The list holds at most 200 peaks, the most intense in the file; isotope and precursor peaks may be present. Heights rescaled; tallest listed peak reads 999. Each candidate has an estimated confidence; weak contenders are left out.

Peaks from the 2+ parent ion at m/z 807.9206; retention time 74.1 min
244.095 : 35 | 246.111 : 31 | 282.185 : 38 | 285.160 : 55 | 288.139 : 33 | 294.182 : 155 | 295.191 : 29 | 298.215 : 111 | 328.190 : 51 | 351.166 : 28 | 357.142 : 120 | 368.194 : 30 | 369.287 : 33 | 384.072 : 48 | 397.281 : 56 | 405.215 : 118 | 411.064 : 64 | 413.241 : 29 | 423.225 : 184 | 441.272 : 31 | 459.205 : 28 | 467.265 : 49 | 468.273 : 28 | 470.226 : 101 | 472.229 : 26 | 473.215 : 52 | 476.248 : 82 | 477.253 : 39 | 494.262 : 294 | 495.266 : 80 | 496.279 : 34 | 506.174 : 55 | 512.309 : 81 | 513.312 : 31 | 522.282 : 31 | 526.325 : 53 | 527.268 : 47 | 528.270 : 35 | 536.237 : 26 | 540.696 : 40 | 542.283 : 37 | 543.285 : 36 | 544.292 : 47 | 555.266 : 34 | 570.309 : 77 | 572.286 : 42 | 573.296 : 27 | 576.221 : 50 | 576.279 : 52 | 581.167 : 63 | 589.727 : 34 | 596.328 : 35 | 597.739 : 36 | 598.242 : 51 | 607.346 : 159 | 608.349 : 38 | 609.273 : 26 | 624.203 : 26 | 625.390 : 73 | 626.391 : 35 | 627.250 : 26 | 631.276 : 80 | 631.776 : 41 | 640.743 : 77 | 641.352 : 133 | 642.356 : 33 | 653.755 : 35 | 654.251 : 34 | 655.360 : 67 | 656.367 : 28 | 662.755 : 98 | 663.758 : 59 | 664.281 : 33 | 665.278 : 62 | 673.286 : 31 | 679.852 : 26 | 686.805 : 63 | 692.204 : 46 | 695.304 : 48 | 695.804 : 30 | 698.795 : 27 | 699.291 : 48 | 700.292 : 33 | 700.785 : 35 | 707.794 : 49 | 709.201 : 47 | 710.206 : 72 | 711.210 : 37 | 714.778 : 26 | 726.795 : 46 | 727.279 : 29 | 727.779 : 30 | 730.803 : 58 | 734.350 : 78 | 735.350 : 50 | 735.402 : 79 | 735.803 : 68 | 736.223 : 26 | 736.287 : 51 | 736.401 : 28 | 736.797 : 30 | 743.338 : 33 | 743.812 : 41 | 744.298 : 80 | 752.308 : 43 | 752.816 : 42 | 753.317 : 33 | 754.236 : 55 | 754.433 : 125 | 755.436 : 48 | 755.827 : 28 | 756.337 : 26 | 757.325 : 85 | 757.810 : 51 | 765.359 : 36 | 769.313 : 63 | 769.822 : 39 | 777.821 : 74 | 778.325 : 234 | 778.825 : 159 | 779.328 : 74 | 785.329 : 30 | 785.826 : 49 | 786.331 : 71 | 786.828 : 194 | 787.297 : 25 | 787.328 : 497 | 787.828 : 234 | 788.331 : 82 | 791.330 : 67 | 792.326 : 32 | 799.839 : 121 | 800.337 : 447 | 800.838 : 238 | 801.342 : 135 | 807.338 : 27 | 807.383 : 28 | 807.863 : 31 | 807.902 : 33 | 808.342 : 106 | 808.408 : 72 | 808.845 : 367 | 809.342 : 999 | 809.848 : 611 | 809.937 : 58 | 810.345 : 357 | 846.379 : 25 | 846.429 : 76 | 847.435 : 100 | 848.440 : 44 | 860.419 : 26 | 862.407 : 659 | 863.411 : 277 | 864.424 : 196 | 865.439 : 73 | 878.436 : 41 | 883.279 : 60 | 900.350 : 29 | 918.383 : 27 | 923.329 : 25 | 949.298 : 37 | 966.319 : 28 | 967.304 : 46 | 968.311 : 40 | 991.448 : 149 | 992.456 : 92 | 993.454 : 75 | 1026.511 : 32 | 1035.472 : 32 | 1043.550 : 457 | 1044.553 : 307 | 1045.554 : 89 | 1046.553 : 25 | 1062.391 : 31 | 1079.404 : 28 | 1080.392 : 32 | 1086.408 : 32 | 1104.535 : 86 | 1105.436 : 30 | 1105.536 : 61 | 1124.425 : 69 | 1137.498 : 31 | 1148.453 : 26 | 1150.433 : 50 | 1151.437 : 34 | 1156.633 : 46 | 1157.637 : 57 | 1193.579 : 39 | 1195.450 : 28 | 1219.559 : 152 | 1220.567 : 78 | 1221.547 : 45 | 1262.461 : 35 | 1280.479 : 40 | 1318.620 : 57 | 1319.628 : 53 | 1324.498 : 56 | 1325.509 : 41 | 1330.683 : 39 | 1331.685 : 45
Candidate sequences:
  GQVC[Propionamide]LPVISAENWK - more likely than not
Observed mass: 1613.827 Da
Labelled peaks:
ion	m/z
y4	576.279
y6	734.350
y7	847.435
y9	1043.550
y9^2	522.282
y10	1156.633
y11	1330.683
b3	285.160
b4	459.205
b5	572.286
y10-17^2	570.309
b5-17	555.266
a5	544.292
y6 13C	735.350
y7 13C	848.440
y9 13C	1044.553
y9 13C2	1045.554
y9 13C3	1046.553
y10 13C	1157.637
y11 13C	1331.685

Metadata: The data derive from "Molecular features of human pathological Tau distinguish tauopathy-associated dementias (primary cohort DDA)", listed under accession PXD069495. This sample is of Homo sapiens origin. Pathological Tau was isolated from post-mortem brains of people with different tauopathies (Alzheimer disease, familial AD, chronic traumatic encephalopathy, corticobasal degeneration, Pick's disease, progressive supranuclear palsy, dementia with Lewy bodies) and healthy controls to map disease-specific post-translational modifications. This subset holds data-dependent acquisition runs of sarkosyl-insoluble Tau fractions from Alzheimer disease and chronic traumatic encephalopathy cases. Sample conditions: material: cerebral cortex; clinical group: chronic traumatic encephalopathy; extract: sarkosyl-insoluble fraction. Cleaved with trypsin. MS instrument: timsTOF Pro.